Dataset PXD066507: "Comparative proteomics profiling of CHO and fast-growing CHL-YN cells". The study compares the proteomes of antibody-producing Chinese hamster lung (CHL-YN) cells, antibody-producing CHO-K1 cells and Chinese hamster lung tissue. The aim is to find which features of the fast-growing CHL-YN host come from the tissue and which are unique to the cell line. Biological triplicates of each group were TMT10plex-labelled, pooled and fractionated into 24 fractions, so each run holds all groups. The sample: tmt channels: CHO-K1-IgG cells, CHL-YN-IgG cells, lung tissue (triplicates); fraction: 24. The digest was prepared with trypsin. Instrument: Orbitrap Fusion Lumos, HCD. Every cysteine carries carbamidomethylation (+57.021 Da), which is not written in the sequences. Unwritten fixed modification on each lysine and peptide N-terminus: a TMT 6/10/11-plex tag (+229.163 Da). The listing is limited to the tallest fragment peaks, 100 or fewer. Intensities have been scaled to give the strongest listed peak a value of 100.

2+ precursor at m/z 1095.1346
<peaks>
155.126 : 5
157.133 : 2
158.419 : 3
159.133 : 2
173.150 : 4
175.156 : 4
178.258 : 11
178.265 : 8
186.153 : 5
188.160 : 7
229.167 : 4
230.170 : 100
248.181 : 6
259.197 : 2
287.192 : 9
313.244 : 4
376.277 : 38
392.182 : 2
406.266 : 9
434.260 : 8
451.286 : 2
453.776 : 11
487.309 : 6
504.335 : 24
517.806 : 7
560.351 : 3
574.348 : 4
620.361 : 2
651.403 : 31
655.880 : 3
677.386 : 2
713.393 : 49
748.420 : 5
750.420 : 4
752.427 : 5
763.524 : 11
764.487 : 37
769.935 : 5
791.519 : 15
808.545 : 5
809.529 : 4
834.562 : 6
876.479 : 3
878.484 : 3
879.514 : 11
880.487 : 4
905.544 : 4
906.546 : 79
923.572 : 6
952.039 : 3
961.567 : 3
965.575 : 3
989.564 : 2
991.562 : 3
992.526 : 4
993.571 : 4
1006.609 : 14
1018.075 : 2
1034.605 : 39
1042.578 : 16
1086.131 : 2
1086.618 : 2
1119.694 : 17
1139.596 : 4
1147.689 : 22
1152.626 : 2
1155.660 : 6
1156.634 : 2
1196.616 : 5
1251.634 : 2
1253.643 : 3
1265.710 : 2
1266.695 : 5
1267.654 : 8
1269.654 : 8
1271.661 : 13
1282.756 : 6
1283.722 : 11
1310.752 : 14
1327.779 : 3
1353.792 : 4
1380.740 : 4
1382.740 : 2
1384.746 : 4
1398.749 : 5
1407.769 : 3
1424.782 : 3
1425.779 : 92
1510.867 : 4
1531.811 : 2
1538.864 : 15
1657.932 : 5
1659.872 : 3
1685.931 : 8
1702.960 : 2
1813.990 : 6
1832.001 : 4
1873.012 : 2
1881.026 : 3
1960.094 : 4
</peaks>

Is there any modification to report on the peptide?
Negative.

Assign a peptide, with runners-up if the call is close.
{"GFKDQIYDIFQK": "99%"}

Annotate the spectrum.
230.170 cleaved tag, 1425.779 b8, 906.546 b4, 713.393 b8²⁺, 1034.605 b5, 376.277 y1, 764.487 y4, 651.403 y3, 504.335 y2, 1147.689 b6, 1119.694 a6, 1042.578 y6, 791.519 b3, 1538.864 b9, 1310.752 b7, 1006.609 a5, 879.514 y5, 763.524 a3, 1283.722 y8, 287.192 b1, 406.266 a2, 1685.931 b10, 434.260 b2, 1282.756 a7, 1155.660 y7, 1813.990 b11, 487.309 y2-NH3, 748.420 internal FKDQ, 1398.749 y9, 1266.695 y8-NH3, 1657.932 a10, 769.935 b9²⁺, 574.348 b6²⁺, 1380.740 y9-H2O, 1510.867 a9, 1407.769 b8-H2O, 655.880 b7²⁺, 952.039 y11²⁺, 259.197 a1, 1086.131 p-H2O²⁺, 392.182 internal IYD, 1086.618 p-NH3²⁺, 1265.710 y8-H2O, 620.361 internal FKD

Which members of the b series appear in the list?
b1, b2, b3, b4, b5, b6, b7, b8, b9, b10 and b11.

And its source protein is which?
RNA helicase (LOC100769812, A0A8C2LSK1), residues 191 to 202 (other genes whose proteins hold it: 4).

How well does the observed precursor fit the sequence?
The m/z calculates to 1095.1323, so the error is +2.1 ppm.